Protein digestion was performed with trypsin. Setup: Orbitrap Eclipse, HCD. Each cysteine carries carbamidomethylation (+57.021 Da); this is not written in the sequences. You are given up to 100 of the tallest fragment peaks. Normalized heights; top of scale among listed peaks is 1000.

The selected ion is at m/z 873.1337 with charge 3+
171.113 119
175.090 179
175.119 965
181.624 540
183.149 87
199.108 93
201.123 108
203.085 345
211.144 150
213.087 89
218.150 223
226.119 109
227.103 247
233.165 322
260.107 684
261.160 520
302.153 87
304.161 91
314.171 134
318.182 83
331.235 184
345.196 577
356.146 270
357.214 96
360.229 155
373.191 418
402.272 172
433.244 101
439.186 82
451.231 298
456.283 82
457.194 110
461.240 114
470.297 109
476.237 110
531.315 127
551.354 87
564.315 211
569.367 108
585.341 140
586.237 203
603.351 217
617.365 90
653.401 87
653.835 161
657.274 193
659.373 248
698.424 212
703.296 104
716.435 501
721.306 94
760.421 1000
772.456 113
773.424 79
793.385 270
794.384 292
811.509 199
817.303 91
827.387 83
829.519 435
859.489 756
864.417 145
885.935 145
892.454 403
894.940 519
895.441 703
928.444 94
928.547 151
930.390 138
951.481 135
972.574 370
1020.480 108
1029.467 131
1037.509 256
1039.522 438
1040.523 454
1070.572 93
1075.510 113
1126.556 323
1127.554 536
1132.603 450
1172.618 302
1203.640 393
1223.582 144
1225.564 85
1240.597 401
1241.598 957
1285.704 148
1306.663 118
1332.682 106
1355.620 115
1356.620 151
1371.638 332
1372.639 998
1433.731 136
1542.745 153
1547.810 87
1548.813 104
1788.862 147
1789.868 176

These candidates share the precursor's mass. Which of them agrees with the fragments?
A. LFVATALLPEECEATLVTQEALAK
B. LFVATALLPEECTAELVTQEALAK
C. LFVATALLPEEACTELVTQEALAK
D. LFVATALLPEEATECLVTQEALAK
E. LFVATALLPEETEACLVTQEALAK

E, i.e. LFVATALLPEETEACLVTQEALAK. Matches (b and y ions) = 17 for A, 17 for B, 17 for C, 18 for D and 21 for E.

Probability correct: 99%
Ion assignments:
| m/z | ion |
|---|---|
| 201.123 | y2-NH3 |
| 218.150 | y2 |
| 233.165 | a2 |
| 261.160 | b2 |
| 314.171 | internal EAL |
| 318.182 | internal FVA |
| 331.235 | y3 |
| 356.146 | internal PEE |
| 357.214 | internal ATAL |
| 360.229 | b3 |
| 373.191 | internal CLV |
| 402.272 | y4 |
| 457.194 | internal PEET |
| 531.315 | y5 |
| 585.341 | b6-H2O |
| 586.237 | internal PEETE |
| 603.351 | b6 |
| 657.274 | internal PEETEA |
| 659.373 | y6 |
| 698.424 | b7-H2O |
| 716.435 | b7 |
| 760.421 | y7 |
| 811.509 | b8-H2O |
| 829.519 | b8 |
| 859.489 | y8 |
| 885.935 | y16-H2O++ |
| 894.940 | y16++ |
| 895.441 | y16++ 13C |
| 951.481 | y17++ |
| 972.574 | y9 |
| 1132.603 | y10 |
| 1203.640 | y11 |
| 1285.704 | b12 |
| 1332.682 | y12 |
| 1433.731 | y13 |
| 1788.862 | y16 |
| 1789.868 | y16 13C |